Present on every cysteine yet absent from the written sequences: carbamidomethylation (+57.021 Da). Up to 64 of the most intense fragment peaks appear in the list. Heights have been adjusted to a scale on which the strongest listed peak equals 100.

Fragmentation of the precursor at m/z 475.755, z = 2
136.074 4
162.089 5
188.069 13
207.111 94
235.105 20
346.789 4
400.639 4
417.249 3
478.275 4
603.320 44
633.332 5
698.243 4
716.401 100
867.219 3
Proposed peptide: SFIERLW
Chance of being right: 98%
Modifications: none; Molecular formula: C46H67N11O11; Calculated mass: 949.5022 Da; Bond coverage: 3 of 6; Protein's organism: Bos taurus; Neutral mass: 949.495 Da; Cleavage: one end was not made by the enzyme; Residues whose order the peaks leave open: S1-F2, E4-R5, L6-W7
Ion assignments: 207.111 (a2), 235.105 (b2), 603.320 (y4), 633.332 (b5), 716.401 (y5)

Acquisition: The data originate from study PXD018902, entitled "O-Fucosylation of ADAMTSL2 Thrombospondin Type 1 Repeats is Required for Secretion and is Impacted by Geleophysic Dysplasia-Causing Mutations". This one is from Mus musculus. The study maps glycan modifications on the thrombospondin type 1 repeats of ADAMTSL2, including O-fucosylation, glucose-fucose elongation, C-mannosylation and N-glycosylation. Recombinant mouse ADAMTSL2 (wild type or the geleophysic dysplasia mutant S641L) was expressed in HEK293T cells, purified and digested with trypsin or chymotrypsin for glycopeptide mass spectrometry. The enzyme used for digestion was chymotrypsin. Acquired on Q Exactive with HCD.